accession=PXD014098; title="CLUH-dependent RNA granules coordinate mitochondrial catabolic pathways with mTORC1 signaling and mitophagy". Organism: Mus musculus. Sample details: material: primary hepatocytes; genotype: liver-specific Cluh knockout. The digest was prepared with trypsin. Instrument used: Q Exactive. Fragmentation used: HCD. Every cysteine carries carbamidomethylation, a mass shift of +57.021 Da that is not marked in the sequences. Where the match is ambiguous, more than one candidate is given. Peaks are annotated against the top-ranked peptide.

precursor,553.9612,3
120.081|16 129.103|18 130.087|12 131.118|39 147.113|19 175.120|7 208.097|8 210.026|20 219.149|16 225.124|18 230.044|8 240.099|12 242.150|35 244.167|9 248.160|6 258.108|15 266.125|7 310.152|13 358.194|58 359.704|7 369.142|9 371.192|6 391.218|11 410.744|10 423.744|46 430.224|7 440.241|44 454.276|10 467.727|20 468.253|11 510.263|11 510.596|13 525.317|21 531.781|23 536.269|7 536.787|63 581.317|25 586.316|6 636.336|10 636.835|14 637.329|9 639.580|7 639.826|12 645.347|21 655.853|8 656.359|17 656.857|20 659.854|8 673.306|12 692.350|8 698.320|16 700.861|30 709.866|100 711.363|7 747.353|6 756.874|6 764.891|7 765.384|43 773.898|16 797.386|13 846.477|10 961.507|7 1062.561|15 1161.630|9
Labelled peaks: 147.113 is y1 +K; 248.160 is y2 +T; 846.477 is y7; 423.744 is y7^2; 961.507 is y8 +D; 1062.561 is y9 +T; 531.781 is y9^2; 1161.630 is y10 +V; 581.317 is y10^2; 645.347 is y11^2 +Q; 709.866 is y12^2 +E; 773.898 is y13^2 +Q; 242.150 is b2 +LQ; 371.192 is b3 +E; 129.103 is y1-18; 130.087 is y1-17; 358.194 is y6-18^2; 636.336 is y11-18^2; 636.835 is y11-17^2; 700.861 is y12-18^2; 764.891 is y13-18^2; 765.384 is y13-17^2; 225.124 is b2-17; 240.099 is internal QE-18; 258.108 is internal QE
Best candidate: LQEQVTDLRSQNTK
Match confidence: 99%
Modifications: none
Elemental formula: C68H118N22O26
Calculated monoisotopic mass: 1658.8588 Da
Intensity explained: 52%
Bond coverage: 9 of 13
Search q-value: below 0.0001
Protein match: Nucleoprotein TPR (Tpr, F6ZDS4)
Residues whose order the peaks leave open: L8-N12